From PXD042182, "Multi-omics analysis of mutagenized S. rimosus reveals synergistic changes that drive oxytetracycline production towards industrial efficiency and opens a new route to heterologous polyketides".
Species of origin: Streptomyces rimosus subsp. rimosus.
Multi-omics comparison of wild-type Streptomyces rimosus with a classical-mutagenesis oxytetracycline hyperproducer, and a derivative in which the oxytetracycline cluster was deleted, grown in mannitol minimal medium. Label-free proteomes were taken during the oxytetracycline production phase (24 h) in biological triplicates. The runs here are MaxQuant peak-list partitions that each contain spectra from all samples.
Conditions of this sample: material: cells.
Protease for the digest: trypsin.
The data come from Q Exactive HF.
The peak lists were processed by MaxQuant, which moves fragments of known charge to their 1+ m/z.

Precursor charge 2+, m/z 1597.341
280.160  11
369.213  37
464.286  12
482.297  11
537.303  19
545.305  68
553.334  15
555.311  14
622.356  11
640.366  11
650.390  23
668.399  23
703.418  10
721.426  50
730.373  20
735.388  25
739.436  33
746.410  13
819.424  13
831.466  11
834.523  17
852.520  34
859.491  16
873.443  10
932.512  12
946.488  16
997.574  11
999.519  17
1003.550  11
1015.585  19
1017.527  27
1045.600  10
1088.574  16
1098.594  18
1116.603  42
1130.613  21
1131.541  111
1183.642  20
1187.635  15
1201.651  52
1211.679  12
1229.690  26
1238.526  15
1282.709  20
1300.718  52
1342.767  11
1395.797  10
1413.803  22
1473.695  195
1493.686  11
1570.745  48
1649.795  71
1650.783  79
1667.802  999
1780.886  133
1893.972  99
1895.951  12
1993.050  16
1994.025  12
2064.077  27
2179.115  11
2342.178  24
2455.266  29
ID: ALPTVASVLYDAVLLPPGGLDSGNAAADDAALR, very high, 99%
Formula: C141H229N37O47
Intensity explained: 83%
Bonds covered: 16 of 32
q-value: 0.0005
Organism: Streptomyces rimosus
Precursor neutral mass: 3192.667 Da
Residues the ladder does not order: A1-V5, G18-D21, S22-N24, A25-D28, D29-R33
Annotation: 369.213 internal PTVA; 464.286 b5-H2O; 482.297 b5; 545.305 y5; 553.334 b6; 555.311 internal PTVASV; 622.356 b7-H2O; 640.366 b7; 721.426 b8-H2O; 739.436 b8; 852.520 b9; 873.443 y9; 997.574 b10-H2O; 1015.585 b10; 1130.613 b11; 1131.541 y12; 1183.642 b12-H2O; 1201.651 b12; 1282.709 b13-H2O; 1300.718 b13; 1395.797 b14-H2O; 1413.803 b14; 1473.695 y16; 1570.745 y17; 1649.795 y18-H2O; 1650.783 y18-NH3; 1667.802 y18; 1780.886 y19; 1893.972 y20; 1993.050 y21; 2064.077 y22; 2179.115 y23; 2342.178 y24; 2455.266 y25